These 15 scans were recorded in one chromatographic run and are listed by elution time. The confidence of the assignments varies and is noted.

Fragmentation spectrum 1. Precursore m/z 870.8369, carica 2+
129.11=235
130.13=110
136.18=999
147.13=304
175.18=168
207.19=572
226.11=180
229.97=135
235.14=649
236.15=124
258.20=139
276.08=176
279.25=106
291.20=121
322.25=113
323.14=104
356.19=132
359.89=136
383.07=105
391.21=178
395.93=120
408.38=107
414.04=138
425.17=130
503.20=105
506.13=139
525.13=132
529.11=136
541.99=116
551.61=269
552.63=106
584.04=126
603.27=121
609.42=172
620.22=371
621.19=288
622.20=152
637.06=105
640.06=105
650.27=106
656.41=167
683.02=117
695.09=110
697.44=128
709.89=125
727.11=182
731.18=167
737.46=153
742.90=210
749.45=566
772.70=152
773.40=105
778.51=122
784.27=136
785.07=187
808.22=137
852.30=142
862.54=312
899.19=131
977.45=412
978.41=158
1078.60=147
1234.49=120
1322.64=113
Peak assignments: y1 147.13 | y2 276.08 | y4 506.13 | y5 620.22 | y6 749.45 | y8 977.45 | y9 1078.60 | b2 235.14 | b3 322.25 | y1-H2O 129.11 | y2-H2O 258.20 | y5-NH3 603.27 | y11-H3PO4 1234.49 | a2 207.19 | y3 or b4-H2O 391.21 | y8 isotope 978.41
Suggested sequence: YASSS(+79.97)STDIENDDEK
Probability correct: 0.45
Also possible: YASS(+79.97)SSTDIENDDEK (confidence 0.30); YASSSS(+79.97)TDIENDDEK (confidence 0.25)
Same sequence; the site is what is uncertain.

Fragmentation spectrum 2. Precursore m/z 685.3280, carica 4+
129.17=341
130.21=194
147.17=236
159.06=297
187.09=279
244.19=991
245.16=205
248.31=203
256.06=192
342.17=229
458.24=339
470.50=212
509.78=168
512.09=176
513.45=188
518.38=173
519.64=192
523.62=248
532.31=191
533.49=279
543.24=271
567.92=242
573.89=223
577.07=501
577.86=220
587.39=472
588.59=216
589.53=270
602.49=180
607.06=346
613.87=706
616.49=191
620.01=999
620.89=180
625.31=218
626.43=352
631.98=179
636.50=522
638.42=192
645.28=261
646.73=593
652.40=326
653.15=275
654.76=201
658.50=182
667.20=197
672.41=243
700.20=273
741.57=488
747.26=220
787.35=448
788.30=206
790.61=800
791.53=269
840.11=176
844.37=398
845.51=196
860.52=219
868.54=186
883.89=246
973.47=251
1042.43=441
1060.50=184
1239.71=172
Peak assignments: y1 147.17 | y2 244.19 | y8 868.54 | y9^2+ 518.38 | y11^2+ 646.73 | y13^2+ 747.26 | y14^2+ 790.61 | y15^2+ 840.11 | y16^2+ 883.89 | y16^3+ 589.53 | b3 342.17 | b5 543.24 | b6 672.41 | b7 787.35 | b8 844.37 | b9 973.47 | b10 1060.50 | b13^2+ 667.20 | y6-H2O 625.31 | y14-H3PO4^2+ 741.57 | b10-H2O 1042.43 | b13-H2O^2+ 658.50 | a1 129.17 | b7 isotope 788.30 | b8 isotope 845.51
Suggested sequence: RANSNEDGESVSSIQES(+79.97)PKISAQPK
Probability correct: 0.80
Also possible: RANSNEDGESVSSIQESPKIS(+79.97)AQPK (confidence 0.15)
Same sequence; the site is what is uncertain.

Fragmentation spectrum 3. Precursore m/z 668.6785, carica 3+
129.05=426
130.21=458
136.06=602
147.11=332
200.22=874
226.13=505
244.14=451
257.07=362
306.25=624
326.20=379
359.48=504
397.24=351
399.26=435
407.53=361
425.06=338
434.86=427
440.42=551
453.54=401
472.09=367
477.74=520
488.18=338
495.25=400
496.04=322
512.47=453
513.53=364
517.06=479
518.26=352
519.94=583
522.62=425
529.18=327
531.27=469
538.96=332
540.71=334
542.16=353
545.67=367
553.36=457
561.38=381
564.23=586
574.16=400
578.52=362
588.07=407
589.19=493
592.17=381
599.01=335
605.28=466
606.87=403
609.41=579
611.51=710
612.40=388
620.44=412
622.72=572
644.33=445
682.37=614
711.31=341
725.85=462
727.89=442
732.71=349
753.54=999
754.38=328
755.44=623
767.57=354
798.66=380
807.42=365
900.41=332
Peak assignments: y1 147.11 | y4 531.27 | y5 644.33 | y7 900.41 | b3 399.26 | b4 512.47 | b5 611.51 | b6 682.37 | b7 753.54 | b7 isotope 754.38
Suggested sequence: RNQLVAASS(+79.97)PQQLQQQK
Probability correct: 0.75
Also possible: RNQLVAAS(+79.97)SPQQLQQQK (confidence 0.20)
Same sequence; the site is what is uncertain.

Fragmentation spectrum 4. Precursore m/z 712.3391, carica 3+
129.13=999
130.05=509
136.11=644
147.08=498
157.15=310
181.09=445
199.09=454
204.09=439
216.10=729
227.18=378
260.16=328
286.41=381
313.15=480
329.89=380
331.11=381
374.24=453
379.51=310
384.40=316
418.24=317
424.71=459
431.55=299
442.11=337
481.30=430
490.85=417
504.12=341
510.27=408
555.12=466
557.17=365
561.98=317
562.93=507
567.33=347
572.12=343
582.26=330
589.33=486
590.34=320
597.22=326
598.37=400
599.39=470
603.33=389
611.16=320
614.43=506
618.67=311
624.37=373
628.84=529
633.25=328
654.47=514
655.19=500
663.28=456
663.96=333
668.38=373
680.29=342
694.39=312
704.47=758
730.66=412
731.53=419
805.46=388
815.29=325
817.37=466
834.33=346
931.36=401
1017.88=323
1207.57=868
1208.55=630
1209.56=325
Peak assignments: y1 147.08 | y2 204.09 | y4 374.24 | y6 589.33 | y7 704.47 | y8 817.37 | y9 931.36 | b3 331.11 | y1-H2O 129.13 | a2 216.10
Suggested sequence: ENSESTTQGGNVNLDNTAVGK
Probability correct: 0.90

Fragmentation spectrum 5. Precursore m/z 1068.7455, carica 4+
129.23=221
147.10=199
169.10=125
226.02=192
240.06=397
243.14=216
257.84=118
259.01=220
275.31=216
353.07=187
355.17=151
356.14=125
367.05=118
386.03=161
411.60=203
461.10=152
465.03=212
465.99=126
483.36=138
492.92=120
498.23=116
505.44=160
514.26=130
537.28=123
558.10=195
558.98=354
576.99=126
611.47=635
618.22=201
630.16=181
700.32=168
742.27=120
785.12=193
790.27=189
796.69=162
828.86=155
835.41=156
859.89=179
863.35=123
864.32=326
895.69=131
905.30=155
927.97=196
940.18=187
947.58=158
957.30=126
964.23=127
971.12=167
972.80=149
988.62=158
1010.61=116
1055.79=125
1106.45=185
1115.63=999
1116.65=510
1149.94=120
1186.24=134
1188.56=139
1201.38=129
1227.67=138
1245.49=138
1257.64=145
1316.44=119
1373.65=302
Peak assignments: y1 147.10 | y2 275.31 | y4 505.44 | y8 947.58 | y10 1115.63 | y12 1373.65 | y17^2+ 927.97 | b10 1106.45 | y11-NH3 1227.67 | y10 isotope 1116.65
Suggested sequence: DDEESKGESEVSPQEQNQEQGSEPAAIEEPASQNITEKK
Probability correct: 0.90

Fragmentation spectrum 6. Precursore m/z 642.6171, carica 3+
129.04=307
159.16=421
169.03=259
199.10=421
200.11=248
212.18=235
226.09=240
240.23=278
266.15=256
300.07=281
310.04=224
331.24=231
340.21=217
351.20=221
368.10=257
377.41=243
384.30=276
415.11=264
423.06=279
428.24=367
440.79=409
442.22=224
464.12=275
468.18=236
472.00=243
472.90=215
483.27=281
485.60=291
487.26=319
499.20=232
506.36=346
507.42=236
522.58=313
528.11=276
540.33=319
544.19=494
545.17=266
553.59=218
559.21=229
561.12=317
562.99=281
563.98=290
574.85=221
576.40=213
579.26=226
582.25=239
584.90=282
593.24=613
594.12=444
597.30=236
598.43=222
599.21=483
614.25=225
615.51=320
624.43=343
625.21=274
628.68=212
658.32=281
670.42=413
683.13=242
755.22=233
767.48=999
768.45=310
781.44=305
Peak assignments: y3 331.24 | y4 428.24 | y6 599.21 | y7 670.42 | y8 767.48 | b6 755.22 | b5-H3PO4 544.19 | b12-H3PO4^2+ 615.51 | y8 isotope 768.45
Suggested sequence: S(+79.97)M(+15.99)TPEITSSEPANGPPSK
Probability correct: 0.50
Also possible: SM(+15.99)T(+79.97)PEITSSEPANGPPSK (confidence 0.30); SM(+15.99)TPEITSS(+79.97)EPANGPPSK (confidence 0.10)
Same sequence; the site is what is uncertain.

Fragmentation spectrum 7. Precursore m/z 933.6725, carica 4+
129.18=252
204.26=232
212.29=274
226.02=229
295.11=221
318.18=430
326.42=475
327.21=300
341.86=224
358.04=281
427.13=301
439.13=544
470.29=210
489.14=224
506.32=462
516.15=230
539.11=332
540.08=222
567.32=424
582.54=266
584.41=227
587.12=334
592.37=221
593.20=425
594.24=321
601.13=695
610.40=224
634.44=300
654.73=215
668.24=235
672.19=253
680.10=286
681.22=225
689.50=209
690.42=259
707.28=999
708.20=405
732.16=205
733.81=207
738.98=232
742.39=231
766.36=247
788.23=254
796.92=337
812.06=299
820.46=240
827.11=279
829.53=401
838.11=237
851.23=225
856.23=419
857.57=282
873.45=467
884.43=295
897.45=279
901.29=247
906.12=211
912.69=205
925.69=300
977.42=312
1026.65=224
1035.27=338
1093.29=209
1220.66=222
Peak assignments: y2 204.26 | y3 318.18 | y5 506.32 | y6 593.20 | y7 707.28 | y8 820.46 | y12^2+ 610.40 | b3 358.04 | b5 601.13 | b8 873.45 | y5-NH3 489.14 | y7 isotope 708.20
Suggested sequence: NNENESNAITPNNIQQDNSVSNDNGNNINSTSNGK
Probability correct: 0.90

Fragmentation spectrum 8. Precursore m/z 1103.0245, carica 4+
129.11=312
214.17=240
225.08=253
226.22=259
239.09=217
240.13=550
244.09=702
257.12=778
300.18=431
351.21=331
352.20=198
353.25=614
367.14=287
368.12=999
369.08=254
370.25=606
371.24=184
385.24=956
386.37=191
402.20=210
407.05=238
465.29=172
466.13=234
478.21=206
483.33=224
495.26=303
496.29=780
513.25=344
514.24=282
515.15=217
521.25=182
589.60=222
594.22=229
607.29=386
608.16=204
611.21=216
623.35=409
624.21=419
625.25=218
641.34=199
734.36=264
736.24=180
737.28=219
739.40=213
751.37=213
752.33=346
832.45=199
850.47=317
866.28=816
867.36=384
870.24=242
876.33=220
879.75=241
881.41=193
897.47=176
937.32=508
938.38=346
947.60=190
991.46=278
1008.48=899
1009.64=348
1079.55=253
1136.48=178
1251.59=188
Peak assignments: y2 244.09 | y3 407.05 | y4 521.25 | y7 866.28 | y8 937.32 | y9 1008.48 | y10 1079.55 | b4 483.33 | b5 611.21 | b6 739.40 | b10 1251.59 | y1-H2O 129.11 | y9-NH3 991.46 | b2-NH3 225.08 | b4-H2O 465.29 | b4-NH3 466.13 | b5-NH3 594.22 | a2 214.17 | b3 or b6^2+ 370.25 | y8 isotope 938.38 | y9 isotope 1009.64
Suggested sequence: QLQLQQQQQQQQQQQQQQQQPSDVDNGNAAASEENYPK
Probability correct: 0.90

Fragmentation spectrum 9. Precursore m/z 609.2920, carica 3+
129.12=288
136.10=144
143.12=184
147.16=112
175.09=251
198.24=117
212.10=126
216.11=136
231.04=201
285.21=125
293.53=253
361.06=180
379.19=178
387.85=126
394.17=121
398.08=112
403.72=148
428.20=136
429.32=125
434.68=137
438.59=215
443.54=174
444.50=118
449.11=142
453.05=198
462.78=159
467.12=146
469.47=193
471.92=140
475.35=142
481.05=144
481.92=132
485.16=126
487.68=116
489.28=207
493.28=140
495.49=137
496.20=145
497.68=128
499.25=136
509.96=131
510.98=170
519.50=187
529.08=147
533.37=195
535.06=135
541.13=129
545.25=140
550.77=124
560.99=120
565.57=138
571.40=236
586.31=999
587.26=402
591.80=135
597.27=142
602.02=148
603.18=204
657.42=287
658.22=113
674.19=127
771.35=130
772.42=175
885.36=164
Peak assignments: y1 175.09 | y4 489.28 | y5 586.31 | y6 657.42 | y7 771.35 | y8 885.36 | b2 216.11 | b4 496.20 | b5 597.27 | b5-H3PO4 499.25 | y5 isotope 587.26 | y6 isotope 658.22
Suggested sequence: SQS(+79.97)LTSSVANNAPQSVR
Probability correct: 0.70
Also possible: S(+79.97)QSLTSSVANNAPQSVR (confidence 0.10); SQSLTSS(+79.97)VANNAPQSVR (confidence 0.05); SQSLT(+79.97)SSVANNAPQSVR (confidence 0.05)
Same sequence; the site is what is uncertain.

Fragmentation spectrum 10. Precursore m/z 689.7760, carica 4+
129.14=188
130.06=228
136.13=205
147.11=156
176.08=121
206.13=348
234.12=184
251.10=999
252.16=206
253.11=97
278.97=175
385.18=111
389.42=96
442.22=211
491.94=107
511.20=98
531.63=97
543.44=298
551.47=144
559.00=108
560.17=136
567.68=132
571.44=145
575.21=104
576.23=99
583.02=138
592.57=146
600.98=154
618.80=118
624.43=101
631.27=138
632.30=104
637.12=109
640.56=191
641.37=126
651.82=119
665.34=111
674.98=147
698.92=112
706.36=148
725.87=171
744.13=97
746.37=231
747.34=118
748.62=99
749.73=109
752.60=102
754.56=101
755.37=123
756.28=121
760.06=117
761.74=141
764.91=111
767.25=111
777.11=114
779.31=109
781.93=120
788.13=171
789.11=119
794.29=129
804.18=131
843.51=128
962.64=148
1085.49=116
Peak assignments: y1 147.11 | y2 234.12 | y4 560.17 | y5 631.27 | y6 746.37 | y7^2+ 442.22 | y9 1085.49 | y1-NH3 130.06 | a2 251.10 | Y immonium 136.13 | y6 isotope 747.34
Suggested sequence: MFTSTS(+79.97)PRNS(+79.97)SSLDSDHDAYYSK
Probability correct: 0.25
Also possible: MFTSTS(+79.97)PRNSS(+79.97)SLDSDHDAYYSK (confidence 0.10); MFTSTS(+79.97)PRNSSS(+79.97)LDSDHDAYYSK (confidence 0.10); MFTS(+79.97)TS(+79.97)PRNSSSLDSDHDAYYSK (confidence 0.05)
Same sequence; the site is what is uncertain.

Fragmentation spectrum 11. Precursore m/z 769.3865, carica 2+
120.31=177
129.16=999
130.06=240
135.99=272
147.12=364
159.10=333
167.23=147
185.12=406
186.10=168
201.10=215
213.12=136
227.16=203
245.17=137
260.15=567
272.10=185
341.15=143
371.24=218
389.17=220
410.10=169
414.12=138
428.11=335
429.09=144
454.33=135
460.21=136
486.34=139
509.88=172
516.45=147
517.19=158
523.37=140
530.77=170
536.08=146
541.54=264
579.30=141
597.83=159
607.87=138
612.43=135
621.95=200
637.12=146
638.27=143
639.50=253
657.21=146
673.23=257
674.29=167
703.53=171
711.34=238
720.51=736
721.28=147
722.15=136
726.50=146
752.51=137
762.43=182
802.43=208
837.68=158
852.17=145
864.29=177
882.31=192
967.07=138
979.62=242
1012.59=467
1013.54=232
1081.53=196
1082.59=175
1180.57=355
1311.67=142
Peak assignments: y1 147.12 | y2 260.15 | y3 389.17 | y4 460.21 | y7 802.43 | y9 1012.59 | y1-H2O 129.16 | y3-H2O 371.24 | y10-H3PO4 1081.53 | y12-H3PO4 1311.67 | b2-NH3 213.12 | b3-H2O 341.15 | b4-H3PO4 428.11 | b11-H3PO4 1180.57 | prec-H3PO4^2+ 720.51 | y9 isotope 1013.54
Suggested sequence: KTES(+79.97)PLENVAELK
Probability correct: 0.90
Also possible: KT(+79.97)ESPLENVAELK (confidence 0.10)
Same sequence; the site is what is uncertain.

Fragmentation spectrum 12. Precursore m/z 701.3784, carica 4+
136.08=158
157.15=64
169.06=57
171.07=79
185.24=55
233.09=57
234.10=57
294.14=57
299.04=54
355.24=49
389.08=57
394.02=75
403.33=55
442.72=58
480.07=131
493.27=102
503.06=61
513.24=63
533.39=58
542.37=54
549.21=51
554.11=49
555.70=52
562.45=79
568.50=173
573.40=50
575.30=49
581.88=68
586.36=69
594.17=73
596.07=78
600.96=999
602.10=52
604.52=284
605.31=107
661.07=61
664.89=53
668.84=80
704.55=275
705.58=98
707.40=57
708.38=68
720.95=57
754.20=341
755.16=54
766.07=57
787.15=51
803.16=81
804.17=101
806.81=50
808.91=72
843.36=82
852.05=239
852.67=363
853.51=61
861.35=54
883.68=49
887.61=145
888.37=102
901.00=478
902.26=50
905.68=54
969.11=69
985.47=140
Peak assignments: y5 586.36 | y11^2+ 604.52 | y12^2+ 668.84 | y13^2+ 704.55 | y14^2+ 754.20 | y16^2+ 852.05 | y17^2+ 901.00 | y17^3+ 600.96 | y1-H2O 157.15 | b9-H2O 985.47 | a2 171.07 | y16^3+ or y5-H2O 568.50
Suggested sequence: TPARTPT(+79.97)PTPPVVAEPAISPRPVSQR
Probability correct: 0.60
Also possible: T(+79.97)PARTPTPTPPVVAEPAISPRPVSQR (confidence 0.10); TPARTPTPT(+79.97)PPVVAEPAISPRPVSQR (confidence 0.10); TPART(+79.97)PTPTPPVVAEPAISPRPVSQR (confidence 0.10)
Same sequence; the site is what is uncertain.

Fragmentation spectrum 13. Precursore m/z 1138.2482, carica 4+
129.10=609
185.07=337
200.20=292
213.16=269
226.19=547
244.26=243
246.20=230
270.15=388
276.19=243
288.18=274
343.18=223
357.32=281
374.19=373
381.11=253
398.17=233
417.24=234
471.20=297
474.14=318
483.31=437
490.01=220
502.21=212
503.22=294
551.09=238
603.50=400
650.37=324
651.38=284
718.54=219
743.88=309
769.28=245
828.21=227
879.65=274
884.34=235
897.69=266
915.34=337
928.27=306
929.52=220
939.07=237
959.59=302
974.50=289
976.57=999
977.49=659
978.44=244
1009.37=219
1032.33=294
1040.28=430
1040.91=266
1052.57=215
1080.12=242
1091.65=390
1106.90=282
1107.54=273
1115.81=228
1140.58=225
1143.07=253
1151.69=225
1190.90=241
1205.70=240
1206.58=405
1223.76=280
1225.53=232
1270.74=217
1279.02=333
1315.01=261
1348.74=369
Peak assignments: y3 374.19 | y4 503.22 | y5 650.37 | y7 879.65 | y8 976.57 | y9 1091.65 | y10 1206.58 | b3 288.18 | b22^2+ 1315.01 | b29^3+ 1115.81 | y1-H2O 129.10 | y3-NH3 357.32 | y19-H2O^2+ 1052.57 | b3-H2O 270.15 | b4-H2O 417.24 | b11-NH3 1225.53 | y8 isotope 977.49
Suggested sequence: SSIM(+15.99)TSNDDFKPTY(+79.97)EDEESRSLSSQNIDADDPTQFENLK
Probability correct: 0.15
Also possible: SSIM(+15.99)TSNDDFKPT(+79.97)YEDEESRSLSSQNIDADDPTQFENLK (confidence 0.15); SSIM(+15.99)TSNDDFKPTYEDEES(+79.97)RSLSSQNIDADDPTQFENLK (confidence 0.10); SSIM(+15.99)TSNDDFKPTYEDEESRS(+79.97)LSSQNIDADDPTQFENLK (confidence 0.10)
Same sequence; the site is what is uncertain.

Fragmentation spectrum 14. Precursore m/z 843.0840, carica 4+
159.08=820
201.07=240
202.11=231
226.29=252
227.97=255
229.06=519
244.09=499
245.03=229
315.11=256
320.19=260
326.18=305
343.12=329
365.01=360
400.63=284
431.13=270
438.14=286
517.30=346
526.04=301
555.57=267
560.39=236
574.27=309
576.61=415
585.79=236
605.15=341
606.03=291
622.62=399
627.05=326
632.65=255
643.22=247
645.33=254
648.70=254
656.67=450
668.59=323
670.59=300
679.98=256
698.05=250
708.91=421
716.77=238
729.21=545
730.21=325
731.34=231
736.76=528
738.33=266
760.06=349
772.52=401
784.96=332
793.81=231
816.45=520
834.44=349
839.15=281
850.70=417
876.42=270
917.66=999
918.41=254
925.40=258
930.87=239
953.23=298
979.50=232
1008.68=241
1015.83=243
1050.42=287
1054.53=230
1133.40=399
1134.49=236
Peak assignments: y2 244.09 | y5 517.30 | y7 729.21 | y8 816.45 | y9 917.66 | y11 1133.40 | b2 229.06 | b3 343.12 | b4-H2O 438.14 | a2 201.07 | y3 or a3 315.11 | y7 isotope 730.21 | y11 isotope 1134.49
Suggested sequence: NNNINS(+79.97)NSDDDDDEFGDFQSETSPDTTAPK
Probability correct: 0.55
Also possible: NNNINSNS(+79.97)DDDDDEFGDFQSETSPDTTAPK (confidence 0.30); NNNINSNSDDDDDEFGDFQS(+79.97)ETSPDTTAPK (confidence 0.05)
Same sequence; the site is what is uncertain.

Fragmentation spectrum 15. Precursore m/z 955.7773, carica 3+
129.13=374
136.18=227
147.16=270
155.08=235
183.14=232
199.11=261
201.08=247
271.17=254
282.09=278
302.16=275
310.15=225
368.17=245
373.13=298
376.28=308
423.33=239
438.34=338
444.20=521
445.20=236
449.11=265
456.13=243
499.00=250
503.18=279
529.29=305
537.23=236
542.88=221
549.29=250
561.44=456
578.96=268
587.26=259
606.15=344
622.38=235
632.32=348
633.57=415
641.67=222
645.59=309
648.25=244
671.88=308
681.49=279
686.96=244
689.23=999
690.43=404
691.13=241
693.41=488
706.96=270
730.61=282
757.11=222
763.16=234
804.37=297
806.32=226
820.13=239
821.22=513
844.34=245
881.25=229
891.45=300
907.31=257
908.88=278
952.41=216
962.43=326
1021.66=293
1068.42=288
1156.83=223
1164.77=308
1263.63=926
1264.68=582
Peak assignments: y1 147.16 | y4 376.28 | y7 689.23 | y9 891.45 | y10 962.43 | y13 1263.63 | y13^2+ 632.32 | b2 271.17 | b2^2+ 136.18 | b17^2+ 952.41 | b26^3+ 907.31 | b4-H2O 587.26 | a1 or y1-H2O 129.13 | y7 isotope 690.43 | y13 isotope 1264.68
Suggested sequence: RNS(+79.97)S(+79.97)VGKIDLGDTVPGFAAMPESAASK
Probability correct: 0.70
Also possible: RNS(+79.97)SVGKIDLGDT(+79.97)VPGFAAMPESAASK (confidence 0.15); RNSS(+79.97)VGKIDLGDT(+79.97)VPGFAAMPESAASK (confidence 0.05)
Same sequence; the site is what is uncertain.

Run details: Taxonomy: Saccharomyces cerevisiae. Protein cleavage by trypsin. Acquisition instrument: Orbitrap Fusion Lumos. MS2 resolution: low (0.5 m/z tolerance).